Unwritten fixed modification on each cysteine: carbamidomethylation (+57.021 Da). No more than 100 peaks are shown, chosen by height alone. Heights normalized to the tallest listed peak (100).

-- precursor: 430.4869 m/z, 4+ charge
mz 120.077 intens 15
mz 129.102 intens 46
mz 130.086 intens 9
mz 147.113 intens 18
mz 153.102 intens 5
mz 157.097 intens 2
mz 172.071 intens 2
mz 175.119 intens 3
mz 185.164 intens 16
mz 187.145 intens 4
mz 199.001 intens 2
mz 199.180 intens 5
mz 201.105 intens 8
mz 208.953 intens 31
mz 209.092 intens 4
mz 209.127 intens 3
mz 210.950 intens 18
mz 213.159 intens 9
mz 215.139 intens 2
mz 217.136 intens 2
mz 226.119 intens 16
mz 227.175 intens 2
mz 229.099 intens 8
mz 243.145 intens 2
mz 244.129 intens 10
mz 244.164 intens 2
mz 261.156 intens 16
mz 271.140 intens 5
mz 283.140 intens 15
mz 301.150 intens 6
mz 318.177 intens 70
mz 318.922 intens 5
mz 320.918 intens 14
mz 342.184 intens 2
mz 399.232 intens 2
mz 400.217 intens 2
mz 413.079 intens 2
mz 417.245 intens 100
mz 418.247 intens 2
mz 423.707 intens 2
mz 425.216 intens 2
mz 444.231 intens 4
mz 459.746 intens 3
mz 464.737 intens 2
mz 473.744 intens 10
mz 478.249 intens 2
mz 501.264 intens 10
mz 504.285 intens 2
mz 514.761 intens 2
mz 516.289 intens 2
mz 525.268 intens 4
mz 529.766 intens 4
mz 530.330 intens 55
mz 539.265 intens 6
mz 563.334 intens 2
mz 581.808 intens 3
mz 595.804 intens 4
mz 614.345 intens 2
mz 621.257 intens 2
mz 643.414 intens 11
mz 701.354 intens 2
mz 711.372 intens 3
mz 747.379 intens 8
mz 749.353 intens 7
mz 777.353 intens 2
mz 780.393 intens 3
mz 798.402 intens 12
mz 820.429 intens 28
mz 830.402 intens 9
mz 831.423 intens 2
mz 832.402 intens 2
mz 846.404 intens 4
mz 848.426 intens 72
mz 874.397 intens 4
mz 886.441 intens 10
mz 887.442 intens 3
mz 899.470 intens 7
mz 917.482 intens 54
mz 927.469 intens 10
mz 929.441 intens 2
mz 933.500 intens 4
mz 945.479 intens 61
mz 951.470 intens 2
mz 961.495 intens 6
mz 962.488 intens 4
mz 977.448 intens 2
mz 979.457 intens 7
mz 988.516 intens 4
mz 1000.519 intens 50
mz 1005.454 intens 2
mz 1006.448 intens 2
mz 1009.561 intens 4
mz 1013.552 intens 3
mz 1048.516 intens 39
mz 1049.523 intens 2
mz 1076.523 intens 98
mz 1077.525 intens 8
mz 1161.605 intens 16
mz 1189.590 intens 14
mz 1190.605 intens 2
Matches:
#1 VKDRDSFPMIIVGNK [almost certain, 99%]
Chemical formula: C76H127N21O22S
Calculated mass: 1717.9185 Da
Error: -0.0 ppm
Intensity explained: 63%
Backbone bonds with an ion: 9 of 14
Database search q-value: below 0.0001
Neutral mass: 1717.918 Da
Assigned peaks: y1-18 129.102; y1-17 130.086; y1 147.113; int(VG) 157.097; int(GN) 172.071; int(IV-28) 185.164; int(II-28) 199.180; int(PM-28) 201.105; y4^2 209.127; int(IV) 213.159; int(II) 227.175; int(PM) 229.099; y2-18 243.145; y2-17 244.129; y2 261.156; int(VGN) 271.140; y3-17 301.150; y3 318.177; int(PMI) 342.184; y4-18 399.232; y4-17 400.217; y4 417.245; y4+i 418.247; y5 530.330; y6 643.414; b6 701.354; a7 820.429; b7 848.426; a8 917.482; b8-18 927.469; b8 945.479; b9 1076.523; b9+i 1077.525

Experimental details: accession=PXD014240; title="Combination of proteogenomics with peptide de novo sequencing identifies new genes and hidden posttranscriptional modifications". The sample comes from Sordaria macrospora. Sample conditions: strain: R19027 (wild type); genotype: wild type; genome: PRJNA391581; material: mycelium; time: 7 days; medium: BMM liquid medium; method: trypsin digestion, pH 8. Proteolysis was carried out with trypsin.